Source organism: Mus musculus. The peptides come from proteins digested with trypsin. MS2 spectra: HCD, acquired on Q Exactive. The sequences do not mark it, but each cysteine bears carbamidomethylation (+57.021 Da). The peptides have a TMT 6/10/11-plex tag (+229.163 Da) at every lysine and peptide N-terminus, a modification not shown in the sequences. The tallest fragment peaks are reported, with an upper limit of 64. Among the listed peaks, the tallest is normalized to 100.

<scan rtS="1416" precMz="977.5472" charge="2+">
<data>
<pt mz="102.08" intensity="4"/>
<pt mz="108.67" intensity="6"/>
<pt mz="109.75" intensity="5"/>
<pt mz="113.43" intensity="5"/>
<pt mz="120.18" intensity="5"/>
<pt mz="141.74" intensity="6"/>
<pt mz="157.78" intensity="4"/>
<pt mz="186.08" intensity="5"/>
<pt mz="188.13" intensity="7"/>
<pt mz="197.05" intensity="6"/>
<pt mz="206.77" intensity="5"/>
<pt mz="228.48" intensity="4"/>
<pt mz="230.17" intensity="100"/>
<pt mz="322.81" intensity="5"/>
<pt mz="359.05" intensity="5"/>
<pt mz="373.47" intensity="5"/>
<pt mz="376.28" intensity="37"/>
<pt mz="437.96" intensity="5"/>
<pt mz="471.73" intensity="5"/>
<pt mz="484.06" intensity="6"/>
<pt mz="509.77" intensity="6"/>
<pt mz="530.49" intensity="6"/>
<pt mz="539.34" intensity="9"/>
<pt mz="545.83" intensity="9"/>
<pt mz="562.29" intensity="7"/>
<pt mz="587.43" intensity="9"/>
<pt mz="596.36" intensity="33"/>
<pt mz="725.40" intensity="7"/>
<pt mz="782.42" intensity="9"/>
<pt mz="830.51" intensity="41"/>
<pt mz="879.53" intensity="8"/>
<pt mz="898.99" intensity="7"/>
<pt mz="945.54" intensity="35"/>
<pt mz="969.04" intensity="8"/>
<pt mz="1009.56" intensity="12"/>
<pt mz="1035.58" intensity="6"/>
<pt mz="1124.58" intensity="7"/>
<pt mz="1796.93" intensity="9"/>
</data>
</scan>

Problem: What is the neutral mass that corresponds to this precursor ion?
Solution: Mass (neutral) 1953.080 Da, computed as (m/z − 1.00728) × 2.

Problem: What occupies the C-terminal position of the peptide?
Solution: Lysine (K).

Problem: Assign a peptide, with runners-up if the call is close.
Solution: KQDDVQGEGYK, probability 99%

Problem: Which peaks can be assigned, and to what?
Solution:
- 230.17: tag ion
- 376.28: y(1)
- 539.34: y(2)
- 587.43: b(1)
- 596.36: y(3)
- 725.40: y(4)
- 782.42: y(5)
- 830.51: b(3)
- 945.54: b(4)
- 969.04: prec-NH3²⁺
- 1009.56: y(7)
- 1124.58: y(8)